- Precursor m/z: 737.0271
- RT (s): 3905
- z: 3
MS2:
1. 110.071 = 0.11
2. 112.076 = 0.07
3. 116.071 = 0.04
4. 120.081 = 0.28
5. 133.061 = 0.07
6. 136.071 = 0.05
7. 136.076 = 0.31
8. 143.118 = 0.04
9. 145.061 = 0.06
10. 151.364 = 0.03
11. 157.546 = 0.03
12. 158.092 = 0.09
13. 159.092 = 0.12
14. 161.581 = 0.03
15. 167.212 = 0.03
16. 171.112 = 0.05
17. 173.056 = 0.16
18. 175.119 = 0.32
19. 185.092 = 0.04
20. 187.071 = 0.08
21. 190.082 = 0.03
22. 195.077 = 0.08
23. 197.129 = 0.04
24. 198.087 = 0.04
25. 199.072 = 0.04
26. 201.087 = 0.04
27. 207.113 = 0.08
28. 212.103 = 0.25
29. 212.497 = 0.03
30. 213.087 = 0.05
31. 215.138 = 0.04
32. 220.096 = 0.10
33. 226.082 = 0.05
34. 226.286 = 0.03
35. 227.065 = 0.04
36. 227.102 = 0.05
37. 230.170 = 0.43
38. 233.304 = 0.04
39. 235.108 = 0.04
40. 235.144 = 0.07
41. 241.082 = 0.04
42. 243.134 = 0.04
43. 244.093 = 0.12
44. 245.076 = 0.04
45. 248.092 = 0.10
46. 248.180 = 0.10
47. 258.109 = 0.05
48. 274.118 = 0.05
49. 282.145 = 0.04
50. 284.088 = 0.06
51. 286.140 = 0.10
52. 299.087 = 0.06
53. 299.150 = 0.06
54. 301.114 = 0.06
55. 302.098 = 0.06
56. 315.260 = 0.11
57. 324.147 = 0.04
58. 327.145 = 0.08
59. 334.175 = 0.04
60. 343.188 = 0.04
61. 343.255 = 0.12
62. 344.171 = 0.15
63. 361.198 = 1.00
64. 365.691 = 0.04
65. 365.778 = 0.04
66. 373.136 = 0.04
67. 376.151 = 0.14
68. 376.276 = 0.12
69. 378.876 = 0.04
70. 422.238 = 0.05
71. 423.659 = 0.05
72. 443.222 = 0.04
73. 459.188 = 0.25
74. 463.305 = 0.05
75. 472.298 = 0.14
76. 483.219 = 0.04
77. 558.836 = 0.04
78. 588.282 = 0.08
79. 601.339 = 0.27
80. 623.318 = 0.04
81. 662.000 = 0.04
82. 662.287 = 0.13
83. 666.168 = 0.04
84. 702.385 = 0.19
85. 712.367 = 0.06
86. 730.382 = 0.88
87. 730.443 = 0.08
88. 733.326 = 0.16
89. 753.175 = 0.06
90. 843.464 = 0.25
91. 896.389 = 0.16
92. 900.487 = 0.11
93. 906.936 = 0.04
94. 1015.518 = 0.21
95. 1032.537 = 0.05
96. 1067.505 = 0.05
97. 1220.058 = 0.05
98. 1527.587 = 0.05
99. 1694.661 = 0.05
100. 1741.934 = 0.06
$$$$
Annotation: 175.119 is y1, 361.198 is y2, 662.287 is y5, 733.326 is y6, 896.389 is y7, 343.255 is b1, 472.298 is b2, 601.339 is b3, 730.382 is b4, 843.464 is b5, 900.487 is b6, 1015.518 is b7, 158.092 is y1-NH3, 343.188 is y2-H2O, 344.171 is y2-NH3, 712.367 is b4-H2O, 315.260 is a1, 702.385 is a4, 143.118 is internal LG-CO, 145.061 is internal GD-CO, 171.112 is internal LG, 173.056 is internal GD, 187.071 is internal GE, 207.113 is internal YA-CO, 215.138 is internal EL-CO, 227.065 is internal ED-H2O, 235.108 is internal YA, 243.134 is internal EL, 244.093 is internal DQ, 245.076 is internal ED, 258.109 is internal AGE, 284.088 is internal GED-H2O, 286.140 is internal LGD, 301.114 is internal GDQ, 302.098 is internal GED, 334.175 is internal AVY, 373.136 is internal AGED, 136.076 is imm. Y, 159.092 is imm. W, 230.170 is cleaved tag
ID: [TMT6plex]-IEEELGDQAVYAGEDWR
Reliability: 99%
Modified residues: a TMT 6/10/11-plex tag on the N-terminus
Chemical formula: C94[13C]4H146N23[15N]O34
Calculated monoisotopic mass: 2208.0538 Da
Mass error: +2.6 ppm
Matched intensity: 62%
Bond coverage: 12 of 16
Protein: phosphopyruvate hydratase (KIW84_020109, A0A9D4Y9L9)
Position in protein: 456-472
Taxon: Pisum sativum
Observed mass: 2208.059 Da
Order taken from the database: Q8-V10, G13-D15

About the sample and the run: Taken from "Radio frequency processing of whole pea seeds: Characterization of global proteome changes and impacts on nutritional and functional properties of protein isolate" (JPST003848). Origin (species): Lathyrus oleraceus subsp. oleraceus. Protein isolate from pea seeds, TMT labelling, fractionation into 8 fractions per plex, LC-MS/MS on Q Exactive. Conditions of this sample: material: seed protein isolate. Digestion: trypsin. Mass spectrometer: Q Exactive. Fragmentation method: HCD.